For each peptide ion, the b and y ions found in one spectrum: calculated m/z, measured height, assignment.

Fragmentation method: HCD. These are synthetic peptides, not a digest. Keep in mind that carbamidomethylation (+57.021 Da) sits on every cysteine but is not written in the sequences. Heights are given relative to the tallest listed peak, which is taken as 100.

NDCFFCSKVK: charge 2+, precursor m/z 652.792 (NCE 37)
147.113 55 y1
230.077 74 b2
246.181 36 y2
374.276 24 y3
384.707 3 y6 2+
390.108 70 b3
458.241 9 y7 2+
461.308 43 y4
537.176 5 b4
538.257 11 y8 2+
595.770 4 y9 2+
621.339 78 y5
684.245 3 b5
768.407 100 y6
915.476 52 y7
1075.506 24 y8
1190.533 5 y9

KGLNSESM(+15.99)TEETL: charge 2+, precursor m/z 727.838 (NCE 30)
132.102 22 y1
186.124 1 b2
233.150 100 y2
299.208 6 b3
362.192 8 y3
413.251 7 b4
432.200 4 b8 2+
482.724 12 b9 2+
491.235 1 y4
500.283 5 b5
547.245 11 b10 2+
592.282 2 y5
611.766 12 b11 2+
629.325 19 b6
662.290 20 b12 2+
716.357 11 b7
863.393 26 b8
964.440 20 b9
1093.483 30 b10
1222.526 30 b11
1323.573 2 b12

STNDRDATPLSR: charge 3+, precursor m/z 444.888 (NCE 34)
175.119 16 y1
189.087 12 b2
236.648 32 y4 2+
262.151 16 y2
287.171 1 y5 2+
375.235 27 y3
458.254 10 y8 2+
472.288 100 y4
515.767 8 y9 2+
572.789 60 y10 2+
574.258 2 b5
623.313 14 y11 2+
644.373 6 y6
689.285 13 b6
759.400 4 y7
760.322 14 b7
861.370 6 b8

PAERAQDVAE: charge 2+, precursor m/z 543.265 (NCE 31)
148.060 25 y1
169.097 5 b2
219.098 28 y2
327.172 4 b6 2+
384.685 100 b7 2+
434.220 26 b8 2+
454.241 2 b4
469.738 7 b9 2+
525.278 2 b5
653.337 5 b6
768.363 49 b7
788.390 2 y7
867.432 29 b8
917.432 5 y8
938.469 14 b9
988.469 5 y9

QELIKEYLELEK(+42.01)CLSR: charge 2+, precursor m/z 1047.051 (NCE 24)
175.119 20 y1
258.108 39 b2
262.151 18 y2
371.193 78 b3
484.277 43 b4
535.266 39 y4
612.372 7 b5
705.371 48 y5
741.414 34 b6
805.416 46 y12 2+
834.414 50 y6
861.958 28 y13 2+
904.477 28 b7
918.500 47 y14 2+
947.498 59 y7
1017.562 29 b8
1076.541 91 y8
1146.604 17 b9
1189.625 59 y9
1259.688 10 b10
1352.688 79 y10
1481.730 100 y11
1609.825 65 y12

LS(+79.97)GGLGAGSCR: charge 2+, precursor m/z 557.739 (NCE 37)
175.119 33 y1
281.090 3 b2
304.134 1 y6 2+
335.150 3 y2
360.677 1 y7 2+
395.133 3 b4
422.182 4 y3
479.203 31 y4
508.217 1 b5
550.240 23 y5
607.262 100 y6
720.346 11 y7
777.367 11 y8
834.389 17 y9

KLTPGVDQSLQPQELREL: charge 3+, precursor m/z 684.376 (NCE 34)
132.102 1 y1
242.186 5 b2
343.234 16 b3
417.246 8 y3
420.235 1 b8 2+
442.745 33 y7 2+
463.751 5 b9 2+
497.308 1 b5
520.293 2 b10 2+
530.330 14 y4
584.322 1 b11 2+
596.377 8 b6
659.372 14 y5
711.404 7 b7
787.431 11 y6
839.462 5 b8
884.484 100 y7
926.494 14 b9
1012.542 9 y8
1039.578 7 b10
1125.626 1 y9
1167.637 3 b11
1212.658 1 y10

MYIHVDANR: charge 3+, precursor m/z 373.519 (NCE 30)
175.119 13 y1
289.162 3 y2
295.111 2 b2
356.180 100 y6 2+
360.199 46 y3
412.722 10 y7 2+
475.226 70 y4
494.254 5 y8 2+
574.294 76 y5
711.353 40 y6
824.437 2 y7

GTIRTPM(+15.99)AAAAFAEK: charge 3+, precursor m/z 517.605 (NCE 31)
147.113 17 y1
159.076 14 b2
276.155 11 y2
313.685 18 b6 2+
347.193 16 y3
387.202 40 b7 2+
422.721 34 b8 2+
428.262 3 b4
458.239 17 b9 2+
493.758 3 b10 2+
494.261 27 y4
511.752 14 y10 2+
529.309 17 b5
562.276 2 y11 2+
565.298 44 y5
636.335 97 y6
640.327 46 y12 2+
696.869 100 y13 2+
707.372 37 y7
773.397 24 b7
778.409 47 y8
844.435 20 b8
915.472 3 b9
925.445 6 y9

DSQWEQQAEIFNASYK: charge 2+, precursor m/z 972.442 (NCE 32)
147.113 23 y1
203.066 15 b2
310.176 31 y2
331.125 64 b3
397.208 60 y3
468.245 44 y4
517.204 46 b4
582.288 67 y5
646.247 24 b5
729.357 100 y6
774.305 9 b6
807.383 2 y13 2+
842.441 48 y7
902.364 9 b7
971.483 48 y8
973.401 8 b8
1042.520 75 y9
1102.444 4 b9
1170.579 35 y10
1298.638 32 y11
1427.680 37 y12
1613.759 12 y13

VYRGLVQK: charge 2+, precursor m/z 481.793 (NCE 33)
147.113 40 y1
263.139 3 b2
275.171 10 y2
295.176 3 b5 2+
344.711 3 b6 2+
374.240 3 y3
408.740 2 b7 2+
419.240 8 b3
432.259 4 y7 2+
476.262 5 b4
544.345 4 y5
589.346 60 b5
688.414 100 b6
816.473 41 b7
863.510 6 y7